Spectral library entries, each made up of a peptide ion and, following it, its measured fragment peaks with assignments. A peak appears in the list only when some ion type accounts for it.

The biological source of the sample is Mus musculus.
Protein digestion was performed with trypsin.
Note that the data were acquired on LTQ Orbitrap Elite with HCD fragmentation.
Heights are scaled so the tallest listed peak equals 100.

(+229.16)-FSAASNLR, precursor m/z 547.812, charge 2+
112.087 11 immonium R-NH3
120.081 31 immonium F
158.093 16 y1-NH3
175.119 51 y1
230.115 6 int SAA
230.171 100 cleaved tag
271.176 8 y2-NH3
273.120 4 int ASN
288.203 6 y2
349.243 9 a1
377.239 10 b1
385.221 6 y3-NH3
464.270 11 b2
507.314 4 a3
535.308 21 b3
560.314 4 y5
578.347 4 a4
606.346 23 b4
631.348 5 y6
665.383 6 a5
675.368 8 b5-H2O
693.378 18 b5
718.386 16 y7
779.427 7 a6
807.421 16 b6
Confidence: confident, 99%

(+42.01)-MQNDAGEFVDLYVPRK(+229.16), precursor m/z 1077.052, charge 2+
101.071 77 immonium Q
104.053 26 immonium M
120.081 15 immonium F
136.076 9 immonium Y
146.064 56 a1
174.059 63 b1
187.072 8 int DA
230.078 11 int ND
230.171 46 cleaved tag
243.109 19 int QN
254.162 12 int PR
258.109 11 int AGE
277.155 7 int LY
301.114 9 int NDA
302.118 43 b2
328.188 7 int VDL
334.139 8 int GEF
358.137 47 int QND
362.172 17 int FVD
376.277 37 y1
416.166 8 b3
514.161 8 b4-NH3
531.187 24 b4
585.206 7 b5-NH3
602.227 8 b5
612.405 100 y3-NH3
629.433 51 y3
711.471 18 y4-NH3
728.502 20 y4
874.538 9 y5-NH3
891.564 17 y5
987.624 13 y6-NH3
1004.650 60 y6
1102.648 9 y7-NH3
1119.676 29 y7
1218.743 20 y8
1365.811 22 y9
1551.885 28 y11
1622.925 18 y12
1737.938 8 y13
1851.980 8 y14
Confidence: confident, 99%

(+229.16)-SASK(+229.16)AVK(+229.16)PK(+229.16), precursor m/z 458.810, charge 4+
230.171 100 cleaved tag
289.207 5 a1
317.203 15 b1
376.276 16 y1
388.242 7 b2
452.289 8 b5++
453.970 5 b7+++
454.304 6 p-H2O++++
465.328 4 y4++
473.330 69 y2
475.272 5 b3
482.332 5 y7+++
500.853 6 y5++
501.819 9 b6++
506.013 10 y8+++
680.454 5 b7++
Confidence: confident, 99%